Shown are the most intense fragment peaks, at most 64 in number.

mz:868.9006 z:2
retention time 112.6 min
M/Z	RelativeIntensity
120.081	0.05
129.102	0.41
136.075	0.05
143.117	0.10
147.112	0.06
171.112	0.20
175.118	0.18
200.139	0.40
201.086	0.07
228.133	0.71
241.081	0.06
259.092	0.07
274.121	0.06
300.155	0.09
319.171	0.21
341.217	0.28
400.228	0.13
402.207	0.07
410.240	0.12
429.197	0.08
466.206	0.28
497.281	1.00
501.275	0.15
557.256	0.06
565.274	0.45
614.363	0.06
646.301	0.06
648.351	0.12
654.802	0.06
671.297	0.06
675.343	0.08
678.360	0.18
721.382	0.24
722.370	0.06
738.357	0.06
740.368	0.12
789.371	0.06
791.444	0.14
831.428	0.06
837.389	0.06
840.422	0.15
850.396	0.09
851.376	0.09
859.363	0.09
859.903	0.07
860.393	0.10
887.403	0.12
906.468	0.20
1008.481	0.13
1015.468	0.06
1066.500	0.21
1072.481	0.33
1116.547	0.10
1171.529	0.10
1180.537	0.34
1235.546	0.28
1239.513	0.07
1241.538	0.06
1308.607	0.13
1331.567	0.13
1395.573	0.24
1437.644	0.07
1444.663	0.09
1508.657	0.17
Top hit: VAEEQNC(cam)DLIVM(ox)GSR
Confidence: 99%
Mods: carbamidomethylation on C7 and oxidation on M12
Molecular formula: C69H117N21O27S2
Monoisotopic mass: 1735.7869 Da
Matched intensity: 34%
Cleavages seen: 12 of 14
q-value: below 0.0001
Precursor neutral mass: 1735.787 Da
Residues the ladder does not order: V1-A2, G13-S14
What each peak is:
565.274  y5
1180.537  y10
466.206  y4
1066.500  y9
319.171  y3
171.112  b2
906.468  y8
678.360  y6
175.118  y1
501.275  y5-CH4SO
791.444  y7
1308.607  y11
1116.547  y10-CH4SO
143.117  a2
860.393  precursor-NH3++
300.155  b3
429.197  b4
1437.644  y12
402.207  y4-CH4SO
671.297  b6
654.802  y11++
614.363  y6-CH4SO
557.256  b5

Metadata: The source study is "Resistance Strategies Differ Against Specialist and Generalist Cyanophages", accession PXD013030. The sample: organism: Synechococcus; treatment: cyanophage infection. The peptides result from digestion with trypsin. Run on Q Exactive, fragmented with HCD.